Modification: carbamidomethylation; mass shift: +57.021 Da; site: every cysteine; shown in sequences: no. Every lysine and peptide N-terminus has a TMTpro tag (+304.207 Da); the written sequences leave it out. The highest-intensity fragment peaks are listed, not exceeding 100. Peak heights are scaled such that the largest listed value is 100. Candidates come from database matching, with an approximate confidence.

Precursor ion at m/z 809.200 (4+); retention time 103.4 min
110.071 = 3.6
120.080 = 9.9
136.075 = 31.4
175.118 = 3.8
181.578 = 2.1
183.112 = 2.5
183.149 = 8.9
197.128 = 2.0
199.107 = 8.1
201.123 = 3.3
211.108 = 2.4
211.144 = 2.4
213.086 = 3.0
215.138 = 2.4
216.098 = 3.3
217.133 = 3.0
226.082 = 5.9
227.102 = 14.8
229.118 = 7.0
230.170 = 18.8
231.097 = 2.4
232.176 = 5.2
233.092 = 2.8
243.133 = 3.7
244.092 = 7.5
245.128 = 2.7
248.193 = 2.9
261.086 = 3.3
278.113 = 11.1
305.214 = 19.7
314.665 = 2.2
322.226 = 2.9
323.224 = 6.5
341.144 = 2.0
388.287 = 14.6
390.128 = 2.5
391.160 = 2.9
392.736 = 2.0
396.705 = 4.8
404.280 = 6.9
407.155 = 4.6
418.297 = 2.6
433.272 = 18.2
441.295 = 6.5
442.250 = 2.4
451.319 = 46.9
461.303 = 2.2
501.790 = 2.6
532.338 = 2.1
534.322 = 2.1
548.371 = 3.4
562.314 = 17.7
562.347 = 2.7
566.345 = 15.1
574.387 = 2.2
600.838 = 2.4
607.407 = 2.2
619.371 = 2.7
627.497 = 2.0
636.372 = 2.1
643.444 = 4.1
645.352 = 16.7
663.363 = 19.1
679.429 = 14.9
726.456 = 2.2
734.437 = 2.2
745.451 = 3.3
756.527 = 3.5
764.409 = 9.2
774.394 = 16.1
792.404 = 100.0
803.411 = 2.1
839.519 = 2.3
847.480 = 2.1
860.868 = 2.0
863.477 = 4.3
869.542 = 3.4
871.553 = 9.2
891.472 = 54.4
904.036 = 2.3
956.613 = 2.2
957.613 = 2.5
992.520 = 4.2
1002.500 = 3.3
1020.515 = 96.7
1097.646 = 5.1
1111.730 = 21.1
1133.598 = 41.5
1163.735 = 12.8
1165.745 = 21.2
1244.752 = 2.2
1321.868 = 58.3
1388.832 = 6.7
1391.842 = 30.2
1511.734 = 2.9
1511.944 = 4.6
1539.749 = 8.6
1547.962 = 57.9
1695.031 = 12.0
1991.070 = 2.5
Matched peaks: 451.32 [y1], 566.35 [y2], 679.43 [y3], 1111.73 [y4], 1321.87 [y6], 441.30 [y6 3+], 1547.96 [y8], 1695.03 [y9], 433.27 [b1], 562.31 [b2], 663.36 [b3], 792.40 [b4], 891.47 [b5], 1020.52 [b6], 1133.60 [b7], 1539.75 [b10], 645.35 [b3-H2O], 774.39 [b4-H2O], 1002.50 [b6-H2O], 534.32 [a2], 764.41 [a4], 863.48 [a5], 992.52 [a6], 183.15 [internal PI-CO], 199.11 [internal PE-CO], 201.12 [internal EV-CO], 211.11 [internal EV-H2O], 211.14 [internal PI], 213.09 [internal ET-H2O], 215.14 [internal EL-CO], 216.10 [internal NE-CO], 217.13 [internal FP-CO], 226.08 [internal NE-H2O], 227.10 [internal PE], 229.12 [internal EV], 231.10 [internal ET], 243.13 [internal EL], 244.09 [internal NE], 245.13 [internal FP], 278.11 [internal YN], 391.16 [internal NEF], 407.16 [internal YNE], 643.44 [internal PIK], 756.53 [internal PIKL], 869.54 [internal PEPIK], 871.55 [internal PIKLD], 120.08 [immonium F], 136.08 [immonium Y], 305.21 [whole tag]
Best candidate: QETEVELYNEFPEPIKLDK
Assignment confidence: 0.99
Backbone bonds with an ion: 14 of 18
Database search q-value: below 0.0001
Taxon: Mus musculus
Precursor neutral mass: 3232.771 Da

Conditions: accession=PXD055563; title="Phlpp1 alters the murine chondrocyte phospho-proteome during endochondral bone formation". This one is from Mus musculus. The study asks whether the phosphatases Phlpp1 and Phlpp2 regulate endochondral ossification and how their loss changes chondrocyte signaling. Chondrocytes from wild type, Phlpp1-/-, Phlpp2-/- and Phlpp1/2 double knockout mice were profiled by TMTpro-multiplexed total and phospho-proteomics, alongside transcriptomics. Conditions of this sample: material: chondrocytes; extract: total protein (unenriched); fraction: 09. Protease: trypsin. The instrument used was Orbitrap Fusion Lumos.